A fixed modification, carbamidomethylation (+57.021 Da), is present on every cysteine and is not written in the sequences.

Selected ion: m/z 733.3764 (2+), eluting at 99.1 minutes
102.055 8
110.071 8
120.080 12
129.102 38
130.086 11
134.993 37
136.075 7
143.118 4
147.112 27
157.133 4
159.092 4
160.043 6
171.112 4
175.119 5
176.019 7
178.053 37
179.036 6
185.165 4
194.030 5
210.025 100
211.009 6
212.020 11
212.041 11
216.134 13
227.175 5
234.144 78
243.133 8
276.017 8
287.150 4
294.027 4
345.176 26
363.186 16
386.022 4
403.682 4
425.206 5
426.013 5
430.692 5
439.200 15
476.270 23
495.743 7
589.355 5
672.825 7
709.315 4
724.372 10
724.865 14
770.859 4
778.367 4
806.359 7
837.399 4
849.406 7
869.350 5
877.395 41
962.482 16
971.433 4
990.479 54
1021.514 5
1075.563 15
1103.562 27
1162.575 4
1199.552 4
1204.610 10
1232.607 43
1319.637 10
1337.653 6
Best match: FRDNCLAILESK (0.99)
PTMs: only the fixed ones; Formula: C63H104N18O20S; Precursor mass error: -0.9 ppm; Share of listed intensity explained: 63%; Protein: Small kinetochore-associated protein (KNSTRN, Q9Y448); Species: Homo sapiens; Neutral mass: 1464.738 Da
Matched peaks:
102.055: imm E
120.080: imm F
129.102: y1-H2O+
130.086: y1-NH3+
147.112: y1+
216.134: y2-H2O+
227.175: int IL
234.144: y2+
243.133: int LE
287.150: b2-NH3+
345.176: y3-H2O+
363.186: y3+
403.682: b6++
430.692: b7-NH3++
439.200: b7++
476.270: y4+
495.743: b8++
589.355: y5+
724.372: prec-H2O++
724.865: prec-NH3++
778.367: a6+
806.359: b6+
849.406: a7+
877.395: b7+
962.482: a8+
990.479: b8+
1075.563: a9+
1103.562: b9+
1162.575: y10+
1204.610: a10+
1232.607: b10+
1319.637: b11+

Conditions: Organisms in this study: Homo sapiens and Mus musculus. The digestion used trypsin. Instrument: Q Exactive.